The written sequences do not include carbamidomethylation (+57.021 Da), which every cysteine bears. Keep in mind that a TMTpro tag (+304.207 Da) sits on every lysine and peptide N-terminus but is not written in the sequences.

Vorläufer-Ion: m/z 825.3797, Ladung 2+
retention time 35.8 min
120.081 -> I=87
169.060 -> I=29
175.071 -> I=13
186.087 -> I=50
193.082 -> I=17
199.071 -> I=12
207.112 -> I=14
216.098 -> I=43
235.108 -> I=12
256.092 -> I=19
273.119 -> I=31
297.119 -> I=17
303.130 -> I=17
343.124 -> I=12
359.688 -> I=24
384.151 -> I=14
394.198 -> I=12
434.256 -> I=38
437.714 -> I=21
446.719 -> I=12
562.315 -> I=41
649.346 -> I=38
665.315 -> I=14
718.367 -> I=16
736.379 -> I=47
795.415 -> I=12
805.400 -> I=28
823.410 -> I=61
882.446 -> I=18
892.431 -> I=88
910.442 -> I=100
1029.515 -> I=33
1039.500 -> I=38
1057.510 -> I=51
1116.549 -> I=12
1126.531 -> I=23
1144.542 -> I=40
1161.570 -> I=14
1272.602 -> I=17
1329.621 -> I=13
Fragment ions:
mz,ion
193.08,y2
434.26,b1
562.32,b2
649.35,b3
736.38,b4
823.41,b5
910.44,b6
1057.51,b7
1144.54,b8
1272.60,b9
1329.62,b10
175.07,y2-H2O
303.13,y3-H2O
718.37,b4-H2O
805.40,b5-H2O
892.43,b6-H2O
1039.50,b7-H2O
1126.53,b8-H2O
795.42,a5
882.45,a6
1029.52,a7
1116.55,a8
186.09,QG internal
207.11,SF-CO internal
216.10,QS internal
235.11,SF internal
273.12,SQG internal
120.08,F immonium
ID: EQSSSSFSQGQSS [firm]
PTMs: only the fixed ones | Calculated mass: 1648.7501 Da | Precursor mass error: -3.2 ppm | Matched intensity: 83% | Protein match: Keratin, type I cytoskeletal 16 (KRT16, P08779) | Precursor neutral mass: 1648.745 Da

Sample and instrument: Sample source (organism): Homo sapiens. For digestion, trypsin was used. Instrument = Orbitrap Exploris 480; fragmentation = HCD.